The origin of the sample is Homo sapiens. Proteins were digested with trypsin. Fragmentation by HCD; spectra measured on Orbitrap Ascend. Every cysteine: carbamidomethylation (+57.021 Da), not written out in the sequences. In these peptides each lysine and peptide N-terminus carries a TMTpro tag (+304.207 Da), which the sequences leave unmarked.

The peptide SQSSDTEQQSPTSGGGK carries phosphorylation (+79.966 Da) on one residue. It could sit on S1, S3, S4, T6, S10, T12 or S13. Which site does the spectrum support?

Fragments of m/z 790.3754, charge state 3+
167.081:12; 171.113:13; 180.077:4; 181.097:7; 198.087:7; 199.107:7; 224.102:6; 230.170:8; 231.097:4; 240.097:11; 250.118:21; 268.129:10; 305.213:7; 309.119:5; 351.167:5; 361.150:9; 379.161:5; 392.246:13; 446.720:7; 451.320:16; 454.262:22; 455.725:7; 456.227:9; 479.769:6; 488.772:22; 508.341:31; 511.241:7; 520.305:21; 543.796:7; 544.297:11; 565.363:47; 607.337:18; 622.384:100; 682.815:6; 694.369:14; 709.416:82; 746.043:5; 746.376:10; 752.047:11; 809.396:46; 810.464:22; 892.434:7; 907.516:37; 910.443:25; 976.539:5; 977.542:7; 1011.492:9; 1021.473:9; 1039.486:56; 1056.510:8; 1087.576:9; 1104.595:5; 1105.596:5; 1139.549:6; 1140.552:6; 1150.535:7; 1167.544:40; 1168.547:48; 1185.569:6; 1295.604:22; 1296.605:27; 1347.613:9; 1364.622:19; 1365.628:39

The ions y7++ at 454.262, y6 at 810.464 and y7 at 907.516 fit S10 and not T12. S10 fits y5 at 709.416, y6 at 810.464 and y7 at 907.516; the alternative, S13, fails to. There is a fit between b6 at 910.443, b7 at 1039.486 and b8 at 1167.544 and S10, and none between b6 at 910.443, b7 at 1039.486 and b8 at 1167.544 and T6. SQSSDTEQQS[+79.9663]PTSGGGK, with S10 as the site.

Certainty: 99%
Annotated peaks:
451.320 y1
508.341 y2
565.363 y3
622.384 y4
709.416 y5
810.464 y6
907.516 y7
454.262 y7++
392.246 b1
520.305 b2
607.337 b3
694.369 b4
809.396 b5
910.443 b6
1039.486 b7
1167.544 b8
1295.604 b9
976.539 y8-H3PO4
1056.510 y8-H2O
488.772 y8-H3PO4++
1104.595 y9-H3PO4
892.434 b6-H2O
1021.473 b7-H2O
1364.622 b10-H3PO4
1011.492 a7
1139.549 a8
171.113 PT-CO internal
181.097 PT-H2O internal
199.107 PT internal
231.097 TE internal
305.213 cleaved tag
1105.596 y9-H3PO4 isotope
1140.552 a8 isotope
1168.547 b8 isotope
1296.605 b9 isotope